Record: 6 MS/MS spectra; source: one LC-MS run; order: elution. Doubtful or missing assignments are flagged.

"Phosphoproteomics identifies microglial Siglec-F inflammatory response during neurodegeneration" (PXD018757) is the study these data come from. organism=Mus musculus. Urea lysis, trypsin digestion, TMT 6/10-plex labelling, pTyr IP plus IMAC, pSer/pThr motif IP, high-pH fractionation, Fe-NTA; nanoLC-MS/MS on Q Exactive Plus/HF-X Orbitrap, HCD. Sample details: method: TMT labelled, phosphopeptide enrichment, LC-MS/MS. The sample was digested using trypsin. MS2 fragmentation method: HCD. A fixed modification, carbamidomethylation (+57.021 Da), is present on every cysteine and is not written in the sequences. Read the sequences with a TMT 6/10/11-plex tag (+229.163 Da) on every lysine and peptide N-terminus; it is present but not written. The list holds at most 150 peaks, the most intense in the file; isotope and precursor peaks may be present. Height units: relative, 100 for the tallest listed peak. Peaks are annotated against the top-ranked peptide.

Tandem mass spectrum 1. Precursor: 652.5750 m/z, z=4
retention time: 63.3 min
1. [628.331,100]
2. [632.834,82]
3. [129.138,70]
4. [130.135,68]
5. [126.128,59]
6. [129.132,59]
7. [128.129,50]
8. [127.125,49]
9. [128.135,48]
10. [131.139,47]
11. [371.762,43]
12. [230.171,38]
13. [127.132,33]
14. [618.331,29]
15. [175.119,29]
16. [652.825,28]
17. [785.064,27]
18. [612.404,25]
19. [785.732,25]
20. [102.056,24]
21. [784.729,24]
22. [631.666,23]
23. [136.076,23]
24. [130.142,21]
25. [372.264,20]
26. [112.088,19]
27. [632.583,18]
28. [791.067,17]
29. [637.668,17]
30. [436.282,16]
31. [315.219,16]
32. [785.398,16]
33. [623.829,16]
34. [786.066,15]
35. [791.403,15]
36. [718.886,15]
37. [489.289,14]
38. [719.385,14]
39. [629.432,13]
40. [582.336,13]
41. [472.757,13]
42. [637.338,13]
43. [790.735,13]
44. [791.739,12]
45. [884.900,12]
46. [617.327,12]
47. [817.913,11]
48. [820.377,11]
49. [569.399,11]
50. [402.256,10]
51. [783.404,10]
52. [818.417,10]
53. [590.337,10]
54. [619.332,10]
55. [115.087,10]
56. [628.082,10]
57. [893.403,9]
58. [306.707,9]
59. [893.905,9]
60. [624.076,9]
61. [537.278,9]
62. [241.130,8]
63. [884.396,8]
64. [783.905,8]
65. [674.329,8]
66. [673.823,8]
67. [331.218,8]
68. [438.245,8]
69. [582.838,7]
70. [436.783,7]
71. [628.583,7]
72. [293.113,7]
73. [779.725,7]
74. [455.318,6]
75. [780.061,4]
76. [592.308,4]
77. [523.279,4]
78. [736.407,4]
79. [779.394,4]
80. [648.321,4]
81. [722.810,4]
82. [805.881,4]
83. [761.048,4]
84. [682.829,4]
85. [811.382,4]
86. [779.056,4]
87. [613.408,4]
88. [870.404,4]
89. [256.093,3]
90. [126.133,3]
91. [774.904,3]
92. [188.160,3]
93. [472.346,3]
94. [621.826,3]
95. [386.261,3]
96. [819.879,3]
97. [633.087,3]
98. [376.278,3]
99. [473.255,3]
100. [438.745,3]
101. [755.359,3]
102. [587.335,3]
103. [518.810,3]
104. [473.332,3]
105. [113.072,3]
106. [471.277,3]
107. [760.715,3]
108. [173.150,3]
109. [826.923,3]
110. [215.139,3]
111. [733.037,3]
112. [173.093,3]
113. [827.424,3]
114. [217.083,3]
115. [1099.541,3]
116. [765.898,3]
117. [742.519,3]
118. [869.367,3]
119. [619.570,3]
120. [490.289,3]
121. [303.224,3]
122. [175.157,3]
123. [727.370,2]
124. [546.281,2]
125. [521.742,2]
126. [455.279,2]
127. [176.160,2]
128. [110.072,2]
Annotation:
ion	m/z
y1	175.119
y3	629.432
y3(2+)	315.219
y4	742.519
y4(2+)	371.762
y5(2+)	436.282
y7(2+)	582.336
y10(2+)	718.886
y11(2+)	783.404
b1	331.218
b2	402.256
b3	489.289
b4	618.331
b6(2+)	438.245
b7(2+)	521.742
b11(2+)	722.810
y3-NH3	612.404
y3-NH3(2+)	306.707
y12-H3PO4(2+)	817.913
b3-H2O	471.277
b7-H3PO4(2+)	472.757
b8-H3PO4(2+)	537.278
b11-H3PO4(2+)	673.823
b12-H3PO4(2+)	755.359
b13-H3PO4(2+)	819.879
b14-H3PO4(2+)	884.396
a1	303.224
a4	590.337
precursor-H3PO4(4+)	628.082
precursor-NH3(4+)	648.321
immonium E	102.056
immonium R-NH3	112.088
immonium Y	136.076
whole tag	230.171
tag reporter	126.128
tag reporter	126.133
tag reporter	127.125
tag reporter	127.132
tag reporter	128.129
tag reporter	128.135
tag reporter	129.132
tag reporter	129.138
tag reporter	130.135
tag reporter	130.142
tag reporter	131.139
y4(2+)+i	372.264
y5(2+)+i	436.783
b6(2+)+i	438.745
b7-H3PO4(2+)+i	473.255
b3+i	490.289
y7(2+)+i	582.838
y3-NH3+i	613.408
b4+i	619.332
b11-H3PO4(2+)+i	674.329
y10(2+)+i	719.385
y11(2+)+i	783.905
y12-H3PO4(2+)+i	818.417
b14-H3PO4(2+)+i	884.900
Candidate: TASETRS[+79.9663]EGSEYEEIPKR [probable]; or TASET[+79.9663]RSEGSEYEEIPKR [unlikely]
Positional isomers that this scan does not fully resolve.

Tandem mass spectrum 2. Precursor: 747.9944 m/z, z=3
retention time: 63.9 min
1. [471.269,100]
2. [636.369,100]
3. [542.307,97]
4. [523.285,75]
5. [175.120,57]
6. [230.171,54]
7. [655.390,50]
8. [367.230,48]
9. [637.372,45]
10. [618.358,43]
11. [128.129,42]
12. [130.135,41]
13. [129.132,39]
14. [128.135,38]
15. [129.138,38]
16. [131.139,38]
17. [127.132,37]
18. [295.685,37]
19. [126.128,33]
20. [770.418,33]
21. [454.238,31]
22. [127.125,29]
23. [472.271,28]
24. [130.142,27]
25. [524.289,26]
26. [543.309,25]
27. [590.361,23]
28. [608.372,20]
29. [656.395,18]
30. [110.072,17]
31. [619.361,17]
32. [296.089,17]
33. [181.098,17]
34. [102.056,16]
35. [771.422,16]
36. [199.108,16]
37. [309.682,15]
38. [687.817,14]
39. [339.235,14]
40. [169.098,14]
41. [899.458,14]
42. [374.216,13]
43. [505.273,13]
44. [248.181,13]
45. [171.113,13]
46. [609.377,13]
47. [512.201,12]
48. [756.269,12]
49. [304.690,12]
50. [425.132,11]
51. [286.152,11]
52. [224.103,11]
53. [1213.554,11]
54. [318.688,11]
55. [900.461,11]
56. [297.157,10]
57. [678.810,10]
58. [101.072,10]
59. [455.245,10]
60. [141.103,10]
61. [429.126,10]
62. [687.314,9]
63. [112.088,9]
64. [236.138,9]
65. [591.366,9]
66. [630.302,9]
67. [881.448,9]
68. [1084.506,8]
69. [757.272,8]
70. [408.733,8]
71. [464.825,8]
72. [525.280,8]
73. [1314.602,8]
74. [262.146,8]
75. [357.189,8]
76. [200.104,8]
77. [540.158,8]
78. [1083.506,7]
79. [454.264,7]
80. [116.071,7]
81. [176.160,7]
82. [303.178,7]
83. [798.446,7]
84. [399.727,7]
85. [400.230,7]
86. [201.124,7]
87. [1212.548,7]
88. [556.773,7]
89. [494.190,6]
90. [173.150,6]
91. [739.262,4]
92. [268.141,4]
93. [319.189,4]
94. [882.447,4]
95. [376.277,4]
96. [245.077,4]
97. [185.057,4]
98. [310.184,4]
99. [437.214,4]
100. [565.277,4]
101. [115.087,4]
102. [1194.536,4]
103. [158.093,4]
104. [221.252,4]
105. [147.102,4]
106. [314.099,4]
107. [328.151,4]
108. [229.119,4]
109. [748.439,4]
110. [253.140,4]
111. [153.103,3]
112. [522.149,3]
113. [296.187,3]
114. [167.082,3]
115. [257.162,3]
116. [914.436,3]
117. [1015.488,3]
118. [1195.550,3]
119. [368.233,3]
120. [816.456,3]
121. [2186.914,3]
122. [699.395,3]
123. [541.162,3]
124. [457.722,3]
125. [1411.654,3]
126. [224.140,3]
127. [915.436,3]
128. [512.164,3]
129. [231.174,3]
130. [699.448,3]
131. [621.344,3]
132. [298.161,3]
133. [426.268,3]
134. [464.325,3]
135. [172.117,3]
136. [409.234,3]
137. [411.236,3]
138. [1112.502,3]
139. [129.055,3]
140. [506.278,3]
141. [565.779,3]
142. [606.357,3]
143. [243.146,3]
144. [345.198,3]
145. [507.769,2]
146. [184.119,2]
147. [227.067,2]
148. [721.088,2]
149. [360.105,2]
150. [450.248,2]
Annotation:
ion	m/z
y1	175.120
y2	303.178
y3	374.216
y4	471.269
y4(2+)	236.138
y5	542.307
y6	655.390
y7	770.418
y8	899.458
b1	367.230
b1(2+)	184.119
b2	454.264
y1-NH3	158.093
y2-NH3	286.152
y3-NH3	357.189
y4-NH3	454.238
y5-NH3	525.280
y8-H2O	881.448
y10-H2O	1083.506
y11-H2O	1212.548
b3-H3PO4	523.285
b3-H3PO4(2+)	262.146
b4-H3PO4	636.369
b4-H3PO4(2+)	318.688
b6-H3PO4	914.436
b6-H3PO4(2+)	457.722
a1	339.235
a2	426.268
int AP-CO	141.103
int AP	169.098
int AQ	200.104
int DI-CO	201.124
int DE-H2O	227.067
int DI	229.119
int DE	245.077
int PAQ	297.157
int DED	360.105
immonium Q	101.072
immonium E	102.056
immonium H	110.072
immonium R-NH3	112.088
whole tag	230.171
tag reporter	126.128
tag reporter	127.125
tag reporter	127.132
tag reporter	128.129
tag reporter	128.135
tag reporter	129.132
tag reporter	129.138
tag reporter	130.135
tag reporter	130.142
tag reporter	131.139
whole tag+i	231.174
int PAQ+i	298.161
b4-H3PO4(2+)+i	319.189
b1+i	368.233
y4-NH3+i	455.245
y4+i	472.271
b3-H3PO4+i	524.289
y5+i	543.309
b4-H3PO4+i	637.372
y6+i	656.395
y7+i	771.422
y8-H2O+i	882.447
y8+i	900.461
b6-H3PO4+i	915.436
y10-H2O+i	1084.506
Candidate: HSS[+79.9663]LPT[+79.9663]ESDEDIAPAQR [likely]; or HSS[+79.9663]LPTES[+79.9663]DEDIAPAQR [unlikely]
Positional isomers that this scan does not fully resolve.

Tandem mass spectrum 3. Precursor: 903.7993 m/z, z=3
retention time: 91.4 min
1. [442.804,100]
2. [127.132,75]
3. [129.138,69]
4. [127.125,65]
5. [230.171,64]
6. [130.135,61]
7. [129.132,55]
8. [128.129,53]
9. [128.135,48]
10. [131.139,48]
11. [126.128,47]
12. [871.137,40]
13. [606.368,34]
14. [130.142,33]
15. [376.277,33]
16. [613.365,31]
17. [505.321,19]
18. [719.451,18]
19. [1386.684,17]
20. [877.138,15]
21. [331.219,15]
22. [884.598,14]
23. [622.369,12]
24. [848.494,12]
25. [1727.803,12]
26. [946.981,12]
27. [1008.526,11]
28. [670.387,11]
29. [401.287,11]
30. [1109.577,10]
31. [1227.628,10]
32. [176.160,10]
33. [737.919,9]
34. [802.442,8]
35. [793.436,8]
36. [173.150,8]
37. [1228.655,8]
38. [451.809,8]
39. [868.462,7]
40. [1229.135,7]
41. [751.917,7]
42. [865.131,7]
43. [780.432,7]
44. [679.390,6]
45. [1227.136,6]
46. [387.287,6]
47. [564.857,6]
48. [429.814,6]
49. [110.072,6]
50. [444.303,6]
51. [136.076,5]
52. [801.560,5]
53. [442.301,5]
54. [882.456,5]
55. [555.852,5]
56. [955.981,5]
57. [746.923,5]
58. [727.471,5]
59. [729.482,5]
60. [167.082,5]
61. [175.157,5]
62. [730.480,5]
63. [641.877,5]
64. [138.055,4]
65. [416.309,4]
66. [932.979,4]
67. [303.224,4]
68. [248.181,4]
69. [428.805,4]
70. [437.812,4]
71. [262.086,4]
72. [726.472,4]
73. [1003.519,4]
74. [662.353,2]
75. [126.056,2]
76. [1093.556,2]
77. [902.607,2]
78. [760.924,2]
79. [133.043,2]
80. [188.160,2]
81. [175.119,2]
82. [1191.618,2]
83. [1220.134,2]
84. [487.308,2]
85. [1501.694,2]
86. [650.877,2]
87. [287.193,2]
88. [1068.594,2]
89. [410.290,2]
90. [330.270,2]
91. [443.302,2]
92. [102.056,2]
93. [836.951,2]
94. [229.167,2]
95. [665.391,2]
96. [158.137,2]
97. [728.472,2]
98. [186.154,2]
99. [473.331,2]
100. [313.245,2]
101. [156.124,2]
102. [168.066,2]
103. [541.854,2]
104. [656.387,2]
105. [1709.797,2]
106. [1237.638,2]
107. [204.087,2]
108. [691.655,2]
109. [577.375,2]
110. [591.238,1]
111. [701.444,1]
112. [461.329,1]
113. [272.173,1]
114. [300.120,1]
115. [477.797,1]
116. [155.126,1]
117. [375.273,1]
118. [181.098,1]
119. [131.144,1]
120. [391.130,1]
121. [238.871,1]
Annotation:
ion	m/z
y1	376.277
y2	505.321
y3	606.368
y4	719.451
y5	848.494
y6	1008.526
y7	1109.577
y10	1386.684
y13	1727.803
b1	331.219
b2	444.303
b3	801.560
b3(2+)	401.287
b7(2+)	662.353
y2-H2O	487.308
y4-H2O	701.444
y13-H2O	1709.797
b4-H3PO4	884.598
b4-H3PO4(2+)	442.804
b6-H3PO4(2+)	555.852
b7-H3PO4(2+)	613.365
b8-H3PO4(2+)	641.877
b9-H3PO4(2+)	670.387
b10-H3PO4(2+)	751.917
b11-H3PO4(2+)	802.442
b12-H3PO4(2+)	882.456
b13-H3PO4(2+)	946.981
b14-H3PO4(2+)	1003.519
a1	303.224
a2	416.309
precursor-H3PO4(3+)	871.137
int TC	262.086
int TCE	391.130
immonium E	102.056
immonium C(cam)	133.043
immonium Y	136.076
whole tag	230.171
tag reporter	126.128
tag reporter	127.125
tag reporter	127.132
tag reporter	128.129
tag reporter	128.135
tag reporter	129.132
tag reporter	129.138
tag reporter	130.135
tag reporter	130.142
tag reporter	131.139
tag reporter	131.144
b4-H3PO4(2+)+i	443.302
Candidate: TIKT[+79.9663]PEDGGYTCEITEK [confident]

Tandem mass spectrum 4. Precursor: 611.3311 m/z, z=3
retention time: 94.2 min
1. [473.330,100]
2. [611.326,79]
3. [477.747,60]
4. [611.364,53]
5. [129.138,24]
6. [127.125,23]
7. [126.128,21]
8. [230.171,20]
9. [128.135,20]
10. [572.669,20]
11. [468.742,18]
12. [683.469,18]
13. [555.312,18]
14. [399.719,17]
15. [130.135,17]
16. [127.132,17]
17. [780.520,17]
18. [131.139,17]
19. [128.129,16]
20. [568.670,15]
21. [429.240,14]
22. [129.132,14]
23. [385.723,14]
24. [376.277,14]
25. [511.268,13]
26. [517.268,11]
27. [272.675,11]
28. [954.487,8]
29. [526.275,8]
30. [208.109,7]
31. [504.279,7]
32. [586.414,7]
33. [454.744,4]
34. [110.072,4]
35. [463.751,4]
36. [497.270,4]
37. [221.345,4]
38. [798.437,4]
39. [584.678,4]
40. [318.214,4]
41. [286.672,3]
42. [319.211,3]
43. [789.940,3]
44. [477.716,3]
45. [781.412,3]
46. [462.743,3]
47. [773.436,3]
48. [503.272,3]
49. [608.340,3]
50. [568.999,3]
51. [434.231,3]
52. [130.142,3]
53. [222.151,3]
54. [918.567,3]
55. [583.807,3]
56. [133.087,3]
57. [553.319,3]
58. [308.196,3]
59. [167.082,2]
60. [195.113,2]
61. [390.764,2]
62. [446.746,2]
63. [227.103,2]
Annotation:
ion	m/z
y1	376.277
y2	473.330
y3	586.414
y4	683.469
y5	780.520
y5(2+)	390.764
b2(2+)	222.151
b3(2+)	286.672
b5	798.437
b5(2+)	399.719
b3-NH3	555.312
b5-NH3	781.412
b6-H3PO4(2+)	434.231
b7-H3PO4	954.487
b7-H3PO4(2+)	477.747
b8-H3PO4(2+)	526.275
int PP	195.113
int EP	227.103
int PPL	308.196
whole tag	230.171
tag reporter	126.128
tag reporter	127.125
tag reporter	127.132
tag reporter	128.129
tag reporter	128.135
tag reporter	129.132
tag reporter	129.138
tag reporter	130.135
tag reporter	130.142
tag reporter	131.139
Candidate: GREPES[+79.9663]SPPLPK [possible]; or GREPESS[+79.9663]PPLPK [possible]
Positional isomers that this scan does not fully resolve.

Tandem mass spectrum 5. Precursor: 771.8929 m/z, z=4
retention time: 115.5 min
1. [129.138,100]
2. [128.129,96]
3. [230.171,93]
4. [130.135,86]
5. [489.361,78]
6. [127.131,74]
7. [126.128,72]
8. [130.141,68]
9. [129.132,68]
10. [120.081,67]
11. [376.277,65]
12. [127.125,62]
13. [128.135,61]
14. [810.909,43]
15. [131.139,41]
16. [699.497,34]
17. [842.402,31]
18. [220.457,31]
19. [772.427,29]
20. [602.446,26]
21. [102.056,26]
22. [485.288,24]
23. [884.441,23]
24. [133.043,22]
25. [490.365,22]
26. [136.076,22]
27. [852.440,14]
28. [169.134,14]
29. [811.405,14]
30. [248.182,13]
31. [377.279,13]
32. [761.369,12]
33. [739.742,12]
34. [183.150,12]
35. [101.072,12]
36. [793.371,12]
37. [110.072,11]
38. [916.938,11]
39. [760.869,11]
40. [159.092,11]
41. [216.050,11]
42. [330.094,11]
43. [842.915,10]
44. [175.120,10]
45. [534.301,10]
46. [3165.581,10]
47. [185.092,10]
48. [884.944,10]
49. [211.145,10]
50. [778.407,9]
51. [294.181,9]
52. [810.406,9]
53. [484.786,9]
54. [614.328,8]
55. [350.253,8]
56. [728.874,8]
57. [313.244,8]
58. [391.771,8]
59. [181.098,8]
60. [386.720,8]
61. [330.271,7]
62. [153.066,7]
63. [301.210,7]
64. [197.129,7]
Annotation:
ion	m/z
y1	376.277
y2	489.361
y3	602.446
y4	699.497
y4(2+)	350.253
b10(2+)	842.402
y5-H3PO4(2+)	391.771
immonium E	102.056
immonium F	120.081
immonium C(cam)	133.043
whole tag	230.171
tag reporter	126.128
tag reporter	127.125
tag reporter	127.131
tag reporter	128.129
tag reporter	128.135
tag reporter	129.132
tag reporter	129.138
tag reporter	130.135
tag reporter	130.141
tag reporter	131.139
y1+i	377.279
y2+i	490.365
Candidate: EM[+15.9949]NDM[+15.9949]KDTEVFICTT[+79.9663]PLLK [probable]

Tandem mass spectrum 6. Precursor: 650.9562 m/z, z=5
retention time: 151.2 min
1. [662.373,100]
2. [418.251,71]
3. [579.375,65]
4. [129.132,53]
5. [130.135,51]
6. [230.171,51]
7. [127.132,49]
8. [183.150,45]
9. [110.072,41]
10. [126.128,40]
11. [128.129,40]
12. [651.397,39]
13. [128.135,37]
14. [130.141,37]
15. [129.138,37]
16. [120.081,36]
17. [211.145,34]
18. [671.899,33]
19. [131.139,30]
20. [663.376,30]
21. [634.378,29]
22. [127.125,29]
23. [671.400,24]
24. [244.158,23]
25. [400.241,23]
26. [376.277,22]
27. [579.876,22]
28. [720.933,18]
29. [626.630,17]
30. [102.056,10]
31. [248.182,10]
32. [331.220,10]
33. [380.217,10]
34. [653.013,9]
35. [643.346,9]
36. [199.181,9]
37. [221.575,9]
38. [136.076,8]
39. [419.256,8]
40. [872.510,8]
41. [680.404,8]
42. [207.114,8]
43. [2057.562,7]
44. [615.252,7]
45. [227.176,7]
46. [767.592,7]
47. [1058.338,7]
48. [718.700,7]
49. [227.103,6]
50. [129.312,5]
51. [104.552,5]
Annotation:
ion	m/z
y1	376.277
y6(2+)	579.375
b1	331.220
b2	418.251
b4	662.373
b6	872.510
y8-H3PO4(2+)	671.400
y9-H3PO4(2+)	720.933
b2-H2O	400.241
a4	634.378
int PI-CO	183.150
int IL-CO	199.181
int PI	211.145
int IL	227.176
immonium E	102.056
immonium H	110.072
immonium F	120.081
whole tag	230.171
tag reporter	126.128
tag reporter	127.125
tag reporter	127.132
tag reporter	128.129
tag reporter	128.135
tag reporter	129.132
tag reporter	129.138
tag reporter	130.135
tag reporter	130.141
tag reporter	131.139
b2+i	419.256
y6(2+)+i	579.876
b4+i	663.376
y8-H3PO4(2+)+i	671.899
Candidate: TSPFPILLSFENHVDS[+79.9663]PKQQAK [probable]